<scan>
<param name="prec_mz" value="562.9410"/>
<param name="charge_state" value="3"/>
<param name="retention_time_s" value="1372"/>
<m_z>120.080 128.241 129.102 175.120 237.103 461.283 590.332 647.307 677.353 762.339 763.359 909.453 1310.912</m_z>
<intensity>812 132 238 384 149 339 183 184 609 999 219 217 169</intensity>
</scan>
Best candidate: FREVDDFTSETGKR (90%)
PTMs: none
Molecular formula: C72H111N21O26
Error: +0.2 ppm
Matched intensity: 76%
Bonds covered: 6 of 13
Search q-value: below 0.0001
Protein's organism: Streptococcus pneumoniae
Order taken from the database: F1-D5, F7-T8, T11-K13
Annotation: 120.080 is imm F, 175.120 is y1, 461.283 is y4, 590.332 is y5, 647.307 is b5, 677.353 is y6, 762.339 is b6

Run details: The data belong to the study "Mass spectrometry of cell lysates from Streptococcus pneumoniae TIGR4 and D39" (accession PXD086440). The study's record names Streptococcus pneumoniae TIGR4 and Streptococcus pneumoniae D39. Recorded for this sample: strain: TIGR4; genotype: wild type; material: cell lysate; extract: size-exclusion fractions 4-5, >10 kDa, SDS-PAGE band. The proteins underwent trypsin digestion. Spectra from Q Exactive HF.